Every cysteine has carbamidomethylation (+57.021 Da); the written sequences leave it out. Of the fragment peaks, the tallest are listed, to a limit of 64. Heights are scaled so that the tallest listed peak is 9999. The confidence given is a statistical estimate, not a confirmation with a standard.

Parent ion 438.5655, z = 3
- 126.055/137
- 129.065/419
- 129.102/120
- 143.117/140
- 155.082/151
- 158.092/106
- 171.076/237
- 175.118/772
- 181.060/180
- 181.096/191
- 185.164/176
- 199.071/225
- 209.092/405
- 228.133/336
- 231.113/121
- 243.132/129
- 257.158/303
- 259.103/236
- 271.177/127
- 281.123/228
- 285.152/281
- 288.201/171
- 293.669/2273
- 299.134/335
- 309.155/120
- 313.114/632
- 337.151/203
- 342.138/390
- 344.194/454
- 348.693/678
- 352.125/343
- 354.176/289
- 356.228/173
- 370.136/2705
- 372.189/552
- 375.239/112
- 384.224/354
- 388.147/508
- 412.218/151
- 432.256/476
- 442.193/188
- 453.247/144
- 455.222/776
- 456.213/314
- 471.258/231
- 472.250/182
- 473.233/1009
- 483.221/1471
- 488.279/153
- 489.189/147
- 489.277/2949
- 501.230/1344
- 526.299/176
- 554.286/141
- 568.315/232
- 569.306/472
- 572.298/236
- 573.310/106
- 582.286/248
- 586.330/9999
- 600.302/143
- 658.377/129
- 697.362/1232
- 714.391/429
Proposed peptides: {"ESGGGLVQPGGSLR": "99%"}
Monoisotopic mass: 1312.6735 Da | Backbone bonds with an ion: 9 of 13 | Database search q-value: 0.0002 | Peptide ends: one end was not made by the enzyme
Peak identities: 155.082 is int(PG); 158.092 is y(1)-NH3; 175.118 is y(1); 199.071 is b(2)-H2O; 228.133 is int(VQ); 259.103 is int(SGGG); 271.177 is y(2)-NH3; 285.152 is y(6)-NH3++; 288.201 is y(2); 293.669 is y(6)++; 299.134 is int(PGGS); 313.114 is b(4)-H2O; 348.693 is y(7)-H2O++; 370.136 is b(5)-H2O; 375.239 is y(3); 388.147 is b(5); 412.218 is int(PGGSL); 432.256 is y(4); 472.250 is y(5)-NH3; 473.233 is a(6); 483.221 is b(6)-H2O; 489.277 is y(5); 501.230 is b(6); 568.315 is y(6)-H2O; 569.306 is y(6)-NH3; 582.286 is b(7)-H2O; 586.330 is y(6); 600.302 is b(7); 697.362 is y(7)-NH3; 714.391 is y(7)

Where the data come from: Species of origin: Homo sapiens. Experimental condition: material: L-PRF conditioned medium; extract: conditioned medium, 3 kDa ultrafiltration. Proteins were proteolysed with trypsin. Instrument used: LTQ Orbitrap Elite. Fragmentation used: HCD.